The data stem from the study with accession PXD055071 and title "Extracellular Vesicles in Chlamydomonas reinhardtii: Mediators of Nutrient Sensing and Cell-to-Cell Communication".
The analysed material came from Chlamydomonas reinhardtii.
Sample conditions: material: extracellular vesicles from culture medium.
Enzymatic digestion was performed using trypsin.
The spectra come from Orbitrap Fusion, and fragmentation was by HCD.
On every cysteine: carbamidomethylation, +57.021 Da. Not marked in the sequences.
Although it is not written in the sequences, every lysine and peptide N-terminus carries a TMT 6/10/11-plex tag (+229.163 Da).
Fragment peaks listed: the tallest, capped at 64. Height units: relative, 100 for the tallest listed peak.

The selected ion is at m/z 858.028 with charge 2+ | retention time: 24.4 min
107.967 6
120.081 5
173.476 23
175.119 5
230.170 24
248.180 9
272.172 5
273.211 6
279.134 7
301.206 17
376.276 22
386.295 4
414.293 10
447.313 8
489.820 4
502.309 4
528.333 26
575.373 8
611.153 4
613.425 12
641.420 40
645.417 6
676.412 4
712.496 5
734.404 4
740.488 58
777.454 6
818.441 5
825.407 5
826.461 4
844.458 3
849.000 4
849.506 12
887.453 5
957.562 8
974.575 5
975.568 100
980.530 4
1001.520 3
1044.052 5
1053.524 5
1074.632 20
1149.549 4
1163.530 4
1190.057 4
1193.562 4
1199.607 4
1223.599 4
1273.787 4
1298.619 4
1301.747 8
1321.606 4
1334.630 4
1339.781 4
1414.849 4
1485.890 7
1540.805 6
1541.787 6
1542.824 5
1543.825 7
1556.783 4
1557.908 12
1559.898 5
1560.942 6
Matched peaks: y1 at 376.276, y2 at 447.313, y4 at 575.373, y5 at 676.412, y8 at 975.568, y9 at 1074.632, y11 at 1301.747, y12 at 1414.849, b1 at 301.206, b2 at 414.293, b3 at 528.333, b4 at 641.420, b5 at 740.488, b12 at 1339.781, y8-H2O at 957.562, a1 at 273.211, a2 at 386.295, a4 at 613.425, a5 at 712.496, prec-NH3++ at 849.506, intact tag at 230.170
Candidate sequences: {"ALNIVPTTTGAAK": "99%"}
Molecular formula: C71[13C]8H137N17[15N]2O22 | Calculated mass: 1714.0395 Da | Bond coverage: 9 of 12 | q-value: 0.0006 | Observed mass: 1714.041 Da